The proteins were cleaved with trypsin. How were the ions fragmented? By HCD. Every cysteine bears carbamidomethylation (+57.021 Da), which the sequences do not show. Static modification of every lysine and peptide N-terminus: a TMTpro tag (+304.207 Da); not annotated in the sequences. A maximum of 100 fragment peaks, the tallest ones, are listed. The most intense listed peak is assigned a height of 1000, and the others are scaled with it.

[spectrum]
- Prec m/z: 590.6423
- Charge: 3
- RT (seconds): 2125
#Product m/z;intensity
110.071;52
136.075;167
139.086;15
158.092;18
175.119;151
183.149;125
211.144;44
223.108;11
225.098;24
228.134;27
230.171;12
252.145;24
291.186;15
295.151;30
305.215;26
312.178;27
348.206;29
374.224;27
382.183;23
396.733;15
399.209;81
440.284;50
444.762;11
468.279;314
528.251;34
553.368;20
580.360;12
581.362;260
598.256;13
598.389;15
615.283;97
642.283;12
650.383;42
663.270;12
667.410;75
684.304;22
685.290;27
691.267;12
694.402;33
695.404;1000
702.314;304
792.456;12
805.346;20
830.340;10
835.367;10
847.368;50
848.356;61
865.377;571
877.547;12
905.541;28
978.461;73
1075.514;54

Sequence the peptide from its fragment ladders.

Charge 3+ and m/z 590.6423 put the neutral mass of the precursor at 1768.905 Da.

y-ion series, C-terminus onward, starting at 19.018 (water plus a proton):
y1 175.119: +156.101 = R
y2 312.178: +137.059 = H
y3 399.209: +87.031 = S
y4 528.251: +129.042 = E
y5 615.283: +87.032 = S
y6 702.314: +87.031 = S
y7 865.377: +163.063 = Y
y8 978.461: +113.084 = L/I
y9 1075.514: +97.053 = P
Difference between MH+ and the last y ion: 694.40 = a gap, left open

Starting from a proton (1.007), the b series reads from the N-terminus:
b1 468.279: +467.272 = Y with the terminal +304.21
b2 581.362: +113.083 = L/I
b3 695.404: +114.042 = N
b4 792.456: +97.052 = P
b5 905.541: +113.085 = L/I

Matched to YLNPLYSSESHR, 1768.907 Da calc. Note that the steps do not separate L from I.

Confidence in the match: high, 99%
Fragment matches: 110.071 is imm. H, 136.075 is imm. Y, 158.092 is y1-NH3, 175.119 is y1, 183.149 is int. PL-CO, 211.144 is int. PL, 225.098 is int. SH, 228.134 is int. LN, 295.151 is y2-NH3, 305.215 is whole tag, 312.178 is y2, 382.183 is y3-NH3, 399.209 is y3, 440.284 is a1, 468.279 is b1, 528.251 is y4, 553.368 is a2, 581.362 is b2, 598.256 is y5-NH3, 615.283 is y5, 667.410 is a3, 684.304 is y6-H2O, 685.290 is y6-NH3, 695.404 is b3, 702.314 is y6, 792.456 is b4, 847.368 is y7-H2O, 848.356 is y7-NH3, 865.377 is y7, 877.547 is a5, 905.541 is b5, 978.461 is y8, 1075.514 is y9